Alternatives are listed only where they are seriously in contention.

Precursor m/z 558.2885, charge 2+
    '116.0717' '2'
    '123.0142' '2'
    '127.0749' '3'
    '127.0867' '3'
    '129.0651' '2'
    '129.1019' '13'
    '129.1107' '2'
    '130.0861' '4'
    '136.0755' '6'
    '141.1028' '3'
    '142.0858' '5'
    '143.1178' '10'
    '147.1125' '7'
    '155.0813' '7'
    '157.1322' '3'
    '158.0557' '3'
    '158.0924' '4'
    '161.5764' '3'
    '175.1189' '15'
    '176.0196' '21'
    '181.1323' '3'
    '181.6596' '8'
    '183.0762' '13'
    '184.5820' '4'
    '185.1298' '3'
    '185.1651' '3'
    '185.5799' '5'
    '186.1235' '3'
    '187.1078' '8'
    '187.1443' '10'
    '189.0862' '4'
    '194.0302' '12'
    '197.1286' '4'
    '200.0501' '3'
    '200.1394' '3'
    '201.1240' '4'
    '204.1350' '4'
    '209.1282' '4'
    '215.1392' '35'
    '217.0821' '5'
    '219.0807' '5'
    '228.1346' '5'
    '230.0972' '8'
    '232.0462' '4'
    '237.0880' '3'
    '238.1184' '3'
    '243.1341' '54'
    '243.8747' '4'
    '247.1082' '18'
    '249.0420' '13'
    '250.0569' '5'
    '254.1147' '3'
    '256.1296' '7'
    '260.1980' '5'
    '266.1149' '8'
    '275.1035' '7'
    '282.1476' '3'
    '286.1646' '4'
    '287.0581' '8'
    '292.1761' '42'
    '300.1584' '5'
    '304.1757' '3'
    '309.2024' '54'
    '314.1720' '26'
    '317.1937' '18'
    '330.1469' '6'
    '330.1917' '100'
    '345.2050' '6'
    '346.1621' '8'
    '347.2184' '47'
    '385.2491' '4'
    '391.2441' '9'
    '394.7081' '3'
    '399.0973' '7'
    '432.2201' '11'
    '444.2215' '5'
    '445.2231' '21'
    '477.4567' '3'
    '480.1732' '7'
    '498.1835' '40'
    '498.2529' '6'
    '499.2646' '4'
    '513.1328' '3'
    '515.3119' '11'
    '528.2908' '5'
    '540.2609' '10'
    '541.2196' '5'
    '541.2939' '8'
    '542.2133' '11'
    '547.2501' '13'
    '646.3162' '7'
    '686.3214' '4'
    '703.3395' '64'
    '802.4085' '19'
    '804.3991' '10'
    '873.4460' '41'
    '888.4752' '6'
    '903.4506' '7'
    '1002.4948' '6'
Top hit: LEAVGVDDAAR (0.99)
Mods: none | Precursor error: +0.5 ppm | Share of listed intensity explained: 30% | Protein match: Possible oxidoreductase (Rv0139, P96816) | Location: 207-217 | Measured neutral mass: 1114.562 Da
Fragment matches: y1 (175.1189), y3 (317.1937), y4 (432.2201), y5 (547.2501), y6 (646.3162), y7 (703.3395), y8 (802.4085), y9 (873.4460), y10 (1002.4948), b2 (243.1341), b3 (314.1720), y1-NH3 (158.0924), y7-NH3 (686.3214), a2 (215.1392), int AVG (228.1346), int EAV-H2O (282.1476), int EAV (300.1584)

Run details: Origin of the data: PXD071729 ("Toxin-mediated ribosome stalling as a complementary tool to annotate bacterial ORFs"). Sample from Mycobacterium tuberculosis H37Rv. The digestion used trypsin. MS/MS acquired on Orbitrap Eclipse.